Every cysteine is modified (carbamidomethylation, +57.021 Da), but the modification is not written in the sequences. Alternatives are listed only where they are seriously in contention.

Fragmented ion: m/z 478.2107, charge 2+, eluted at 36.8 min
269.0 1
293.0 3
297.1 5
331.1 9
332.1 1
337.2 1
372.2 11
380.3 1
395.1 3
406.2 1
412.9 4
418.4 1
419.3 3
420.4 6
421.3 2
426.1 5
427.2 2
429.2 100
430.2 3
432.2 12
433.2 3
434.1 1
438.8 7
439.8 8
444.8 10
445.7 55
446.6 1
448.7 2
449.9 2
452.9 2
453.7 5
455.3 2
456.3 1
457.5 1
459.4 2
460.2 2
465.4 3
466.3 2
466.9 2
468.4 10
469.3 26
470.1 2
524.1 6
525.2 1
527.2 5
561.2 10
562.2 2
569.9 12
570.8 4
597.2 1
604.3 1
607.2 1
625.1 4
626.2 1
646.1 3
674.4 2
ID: GGS[Phospho]LETPSK - 0.99
Error: +0.9 ppm | Share of listed intensity explained: 54% | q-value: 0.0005 | Measured neutral mass: 954.407 Da
Assigned peaks: 297.1 b4-H3PO4, 331.1 y3, 372.2 y7-H3PO4++, 395.1 b4, 426.1 b5-H3PO4, 427.2 b5-H3PO4 isotope, 429.2 precursor-H3PO4++, 432.2 y4, 433.2 y4 isotope, 469.3 precursor-H2O++, 524.1 b5, 525.2 b5 isotope, 527.2 b6-H3PO4, 561.2 y5, 562.2 y5 isotope, 625.1 b6, 626.2 b6 isotope

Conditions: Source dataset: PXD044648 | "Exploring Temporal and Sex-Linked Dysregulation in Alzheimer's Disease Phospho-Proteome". This sample is of Mus musculus origin. Recorded for this sample: material: hippocampus; time: 9 months of age; extract: TiO2-enriched phosphopeptides. Enzyme: trypsin. Peptides were fragmented with CID and the spectra were recorded on LTQ Orbitrap Elite. The fragment scans are low resolution (about ±0.5 m/z).